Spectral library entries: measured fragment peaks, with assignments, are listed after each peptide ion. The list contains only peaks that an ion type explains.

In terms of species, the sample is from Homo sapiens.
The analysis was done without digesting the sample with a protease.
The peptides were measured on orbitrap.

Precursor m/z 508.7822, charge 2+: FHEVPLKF
72.080 27 V immonium
84.045 7 E-H2O immonium
84.081 26 K-NH3 immonium
86.097 100 L/I immonium
110.071 11 H immonium
120.081 30 F immonium
166.086 26 y(1)
257.140 9 a(2)
285.134 45 b(2)
294.181 17 y(2)
339.239 11 internal PLK
366.177 6 internal HEV
414.176 41 b(3)
504.317 15 y(4)
513.245 31 b(4)
610.302 4 b(5)
723.379 8 b(6)
869.488 18 y(7)
Assignment confidence: 99%

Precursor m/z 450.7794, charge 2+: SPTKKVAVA
70.065 89 P immonium
72.082 31 V immonium
74.061 7 T immonium
84.081 10 K-NH3 immonium
90.055 8 y(1)
157.097 43 a(2)
171.113 14 y(2)-H2O
185.092 23 b(2)
189.123 20 y(2)
199.107 10 b(4)-NH3(2+)
286.139 3 b(3)
347.717 4 b(7)-H2O(2+)
349.732 3 y(7)-H2O(2+)
398.275 3 internal KVAV
441.773 12 prec-H2O(2+)
487.326 3 y(5)
615.417 8 y(6)
623.383 3 b(6)-H2O
641.399 7 b(6)
694.420 3 b(7)-H2O
712.434 24 b(7)
716.467 14 y(7)
783.508 55 a(8)
793.487 16 b(8)-H2O
811.499 20 b(8)
813.517 42 y(8)
900.547 100 prec
Assignment confidence: 99%

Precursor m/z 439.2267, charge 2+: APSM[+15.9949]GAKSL
70.063 74 P immonium
84.081 71 K-NH3 immonium
86.097 35 L/I immonium
132.102 20 y(1)
141.102 43 a(2)
157.096 3 internal PS-CO
169.097 21 b(2)
185.091 10 internal PS
201.123 10 y(2)-H2O
219.134 24 y(2)
256.128 4 b(3)
276.101 3 internal M[+15.9949]GA
292.095 3 internal SM[+15.9949]G
347.228 9 y(3)
363.134 4 internal SM[+15.9949]GA
373.679 4 b(8)(2+)
407.224 5 prec-CH4SO(2+)
460.184 8 b(5)
475.287 18 y(5)
622.318 6 y(6)
645.354 15 y(7)-CH4SO
659.316 4 b(7)
709.358 32 y(7)
742.410 36 y(8)-CH4SO
788.393 10 y(8)-H2O
806.407 100 y(8)
Assignment confidence: 99%

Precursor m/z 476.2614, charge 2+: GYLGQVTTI
72.082 12 V immonium
74.061 24 T immonium
84.045 3 Q-NH3 immonium
86.097 100 L/I immonium
101.071 8 Q immonium
132.102 42 y(1)
136.076 35 Y immonium
171.112 3 internal LG
175.107 6 internal TT-CO
183.113 3 internal VT-H2O
185.092 4 internal TT-H2O
193.097 75 a(2)
201.123 5 internal VT
203.102 13 internal TT
215.139 11 y(2)-H2O
221.092 33 b(2)
233.149 40 y(2)
316.187 3 y(3)-H2O
386.201 3 internal GQVT
391.197 2 b(4)
491.258 3 a(5)
519.257 2 b(5)
Assignment confidence: 99%

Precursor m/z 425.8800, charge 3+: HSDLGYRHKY
110.071 100 H immonium
136.076 51 Y immonium
182.081 12 y(1)
197.104 3 a(2)
203.067 2 internal SD
225.098 11 b(2)
266.160 5 internal HK
293.152 2 y(2)-NH3
310.175 5 y(2)
322.117 3 b(3)-H2O
340.125 11 b(3)
406.196 1 b(7)-H2O(2+)
453.211 2 b(4)
468.754 6 y(7)(2+)
490.279 3 internal LGYR
510.230 3 b(5)
526.269 2 y(8)(2+)
585.330 1 y(4)-H2O
603.340 3 y(4)
766.405 3 y(5)
801.403 3 a(7)
823.419 9 y(6)
829.396 15 b(7)
948.447 3 b(8)-H2O
966.453 11 b(8)
1076.543 13 b(9)-H2O
1094.544 38 b(9)
1120.540 2 y(9)-H2O
1138.568 12 y(9)
1275.624 56 prec
Assignment confidence: 99%